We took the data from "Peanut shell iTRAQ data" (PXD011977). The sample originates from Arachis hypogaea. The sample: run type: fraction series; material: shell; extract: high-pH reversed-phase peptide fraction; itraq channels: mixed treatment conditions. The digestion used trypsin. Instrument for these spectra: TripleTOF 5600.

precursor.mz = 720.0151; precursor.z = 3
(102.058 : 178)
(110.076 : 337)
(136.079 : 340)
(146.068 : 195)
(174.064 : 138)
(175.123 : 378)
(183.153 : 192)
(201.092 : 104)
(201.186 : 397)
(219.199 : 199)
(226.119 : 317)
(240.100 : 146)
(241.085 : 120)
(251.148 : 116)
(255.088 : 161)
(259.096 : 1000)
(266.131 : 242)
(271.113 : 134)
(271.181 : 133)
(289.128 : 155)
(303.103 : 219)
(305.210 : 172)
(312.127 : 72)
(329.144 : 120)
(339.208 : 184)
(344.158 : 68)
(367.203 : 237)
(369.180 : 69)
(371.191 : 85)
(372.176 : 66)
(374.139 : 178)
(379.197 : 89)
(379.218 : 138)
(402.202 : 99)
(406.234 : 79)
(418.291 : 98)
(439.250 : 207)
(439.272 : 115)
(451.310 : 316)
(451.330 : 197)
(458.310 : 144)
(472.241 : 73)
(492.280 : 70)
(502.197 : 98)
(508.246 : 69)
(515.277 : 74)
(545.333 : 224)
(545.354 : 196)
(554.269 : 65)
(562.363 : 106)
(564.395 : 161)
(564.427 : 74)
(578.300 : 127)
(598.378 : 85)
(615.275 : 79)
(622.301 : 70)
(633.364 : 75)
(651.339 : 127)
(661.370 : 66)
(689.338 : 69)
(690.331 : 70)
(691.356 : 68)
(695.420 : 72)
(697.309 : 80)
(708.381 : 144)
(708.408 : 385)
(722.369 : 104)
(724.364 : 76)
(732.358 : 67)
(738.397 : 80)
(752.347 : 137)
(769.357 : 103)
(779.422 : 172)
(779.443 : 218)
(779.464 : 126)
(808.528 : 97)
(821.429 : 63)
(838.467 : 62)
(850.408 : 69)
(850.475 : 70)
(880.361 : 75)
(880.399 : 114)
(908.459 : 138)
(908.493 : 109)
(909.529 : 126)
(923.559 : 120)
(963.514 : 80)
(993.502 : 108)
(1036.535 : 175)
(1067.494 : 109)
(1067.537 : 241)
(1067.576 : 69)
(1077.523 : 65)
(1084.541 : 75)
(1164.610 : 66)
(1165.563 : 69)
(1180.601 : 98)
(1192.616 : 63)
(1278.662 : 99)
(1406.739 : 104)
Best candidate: (+42.01)-MEAQIHQLEQEAYSAVLR [firm]
PTMs: acetylation on the N-terminus | Share of listed intensity explained: 17% | Cleavages seen: 13 of 17 | Precursor neutral mass: 2157.023 Da | Stretches of unproven order: M1-E2, A15-R18
Fragment assignments: 271.181 -> y2-NH3+, 303.103 -> b2+, 374.139 -> b3+, 458.310 -> y4+, 502.197 -> b4+, 545.333 -> y5+, 615.275 -> b5+, 708.408 -> y6+, 752.347 -> b6+, 779.443 -> y7+, 880.399 -> b7+, 908.493 -> y8+, 1036.535 -> y9+, 1165.563 -> y10+, 1278.662 -> y11+, 1406.739 -> y12+